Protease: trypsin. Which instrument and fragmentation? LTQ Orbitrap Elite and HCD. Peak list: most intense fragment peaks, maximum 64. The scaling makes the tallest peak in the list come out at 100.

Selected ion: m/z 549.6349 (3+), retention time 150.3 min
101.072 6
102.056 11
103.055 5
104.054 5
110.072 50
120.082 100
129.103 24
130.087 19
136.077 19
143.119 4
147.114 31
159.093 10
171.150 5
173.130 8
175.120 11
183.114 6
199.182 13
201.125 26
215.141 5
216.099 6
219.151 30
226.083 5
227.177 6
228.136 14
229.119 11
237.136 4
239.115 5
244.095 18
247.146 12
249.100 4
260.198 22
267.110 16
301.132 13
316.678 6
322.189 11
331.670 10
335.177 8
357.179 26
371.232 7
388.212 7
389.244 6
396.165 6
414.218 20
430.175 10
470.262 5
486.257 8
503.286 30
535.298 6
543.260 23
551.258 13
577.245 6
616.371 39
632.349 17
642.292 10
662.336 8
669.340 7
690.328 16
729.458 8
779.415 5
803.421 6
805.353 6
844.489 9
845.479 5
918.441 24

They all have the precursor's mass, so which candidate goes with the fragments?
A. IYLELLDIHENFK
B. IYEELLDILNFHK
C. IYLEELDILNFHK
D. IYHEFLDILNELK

IYHEFLDILNELK, candidate D.

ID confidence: 99%
Peaks accounted for: immonium E at 102.056; immonium H at 110.072; immonium F at 120.082; y1-H2O at 129.103; y1-NH3 at 130.087; immonium Y at 136.077; y1 at 147.114; internal IL-CO at 199.182; internal LD-CO at 201.125; internal NE-CO at 216.099; internal NE-H2O at 226.083; internal IL at 227.177; internal LN at 228.136; internal LD at 229.119; internal HE-CO at 239.115; internal NE at 244.095; internal HE-H2O at 249.100; y2 at 260.198; internal HE at 267.110; internal YH at 301.132; internal LNE at 357.179; y3-H2O at 371.232; y3 at 389.244; b3 at 414.218; internal YHE at 430.175; internal ILNE at 470.262; y4-NH3 at 486.257; y4 at 503.286; b4 at 543.260; internal YHEF at 577.245; y5 at 616.371; a5 at 662.336; b5 at 690.328; y6 at 729.458; b6 at 803.421; y7 at 844.489; b7 at 918.441